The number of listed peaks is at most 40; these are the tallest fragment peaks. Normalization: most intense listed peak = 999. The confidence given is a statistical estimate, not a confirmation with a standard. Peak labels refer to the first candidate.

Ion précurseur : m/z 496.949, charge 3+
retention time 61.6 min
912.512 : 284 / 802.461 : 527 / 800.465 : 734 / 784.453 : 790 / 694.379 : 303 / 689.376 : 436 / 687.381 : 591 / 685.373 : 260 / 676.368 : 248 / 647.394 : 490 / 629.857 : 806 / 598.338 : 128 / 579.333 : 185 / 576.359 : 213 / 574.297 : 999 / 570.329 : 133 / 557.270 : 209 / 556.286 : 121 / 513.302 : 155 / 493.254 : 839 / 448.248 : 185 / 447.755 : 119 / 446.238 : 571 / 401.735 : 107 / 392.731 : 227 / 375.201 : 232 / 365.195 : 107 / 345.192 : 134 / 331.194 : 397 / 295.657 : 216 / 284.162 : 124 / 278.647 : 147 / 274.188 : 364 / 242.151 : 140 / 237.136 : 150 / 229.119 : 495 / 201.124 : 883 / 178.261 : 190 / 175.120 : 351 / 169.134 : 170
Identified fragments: 175.120 (y1), 375.201 (y3), 446.238 (y4), 574.297 (y5), 687.381 (y6), 800.465 (y7), 237.136 (b2), 365.195 (b3), 493.254 (b4), 295.657 (b5 2+), 689.376 (b6), 345.192 (b6 2+), 802.461 (b7), 401.735 (b7 2+), 556.286 (y5-H2O), 557.270 (y5-NH3), 278.647 (y5-H2O 2+), 784.453 (b7-H2O), 392.731 (b7-H2O 2+), 513.302 (b9-H2O 2+), 242.151 (int. IQ)
Best match: VHQQPVLIQAAER - almost certain, 99%
Modifications: none; Chemical formula: C65H109N21O19; Explained intensity: 57%; Bonds covered: 10 of 12; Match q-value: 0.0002; From protein: sn-glycerol-3-phosphate-binding periplasmic protein UgpB (ugpBch1, Q2K6L4); Location: 7-19; Order not shown by the fragments: V1-H2, A11-E12

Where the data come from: This one is from Rhizobium etli CFN 42. Conditions of this sample: strain: CFN42; material: bacteroids from root nodules; setting: symbiosis with Phaseolus vulgaris; time: 18 days post-inoculation. The peptides come from proteins digested with trypsin. Fragmentation: HCD; instrument: LTQ.